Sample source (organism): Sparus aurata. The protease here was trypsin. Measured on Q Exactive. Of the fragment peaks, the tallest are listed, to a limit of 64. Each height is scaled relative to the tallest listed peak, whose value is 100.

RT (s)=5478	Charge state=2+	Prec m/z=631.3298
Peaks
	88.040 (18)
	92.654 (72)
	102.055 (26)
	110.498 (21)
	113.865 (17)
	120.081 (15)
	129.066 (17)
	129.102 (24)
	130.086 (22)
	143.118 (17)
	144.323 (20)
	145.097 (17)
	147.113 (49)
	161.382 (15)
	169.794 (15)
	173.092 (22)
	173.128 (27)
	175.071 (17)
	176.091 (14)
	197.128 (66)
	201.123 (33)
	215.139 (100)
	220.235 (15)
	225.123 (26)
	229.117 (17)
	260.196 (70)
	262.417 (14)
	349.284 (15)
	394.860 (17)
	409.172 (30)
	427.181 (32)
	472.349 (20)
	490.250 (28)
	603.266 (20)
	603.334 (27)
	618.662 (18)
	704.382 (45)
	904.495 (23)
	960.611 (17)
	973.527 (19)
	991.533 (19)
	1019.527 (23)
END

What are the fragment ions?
[(147.11, "y1+"), (260.20, "y2+"), (490.25, "y4+"), (603.33, "y5+"), (704.38, "y6+"), (904.50, "y8+"), (1019.53, "y9+"), (129.10, "y1-H2O+"), (130.09, "y1-NH3+"), (225.12, "b2-H2O+"), (427.18, "b4-H2O+"), (102.06, "a1+"), (215.14, "a2+"), (173.13, "internal SL-CO"), (201.12, "internal SL"), (229.12, "internal LD"), (88.04, "imm D")]

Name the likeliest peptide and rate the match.
ELDSLTLDDIK
Certainty: very strong
Close rivals: none

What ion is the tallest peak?
m/z 215.139 is assigned as a2+, that is, the first 2 residues (EL), charge 1+, minus CO.

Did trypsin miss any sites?
No.

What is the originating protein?
26S proteasome non-ATPase regulatory subunit 3 (PSMD3, A0A671WHM3), residues 50 to 60.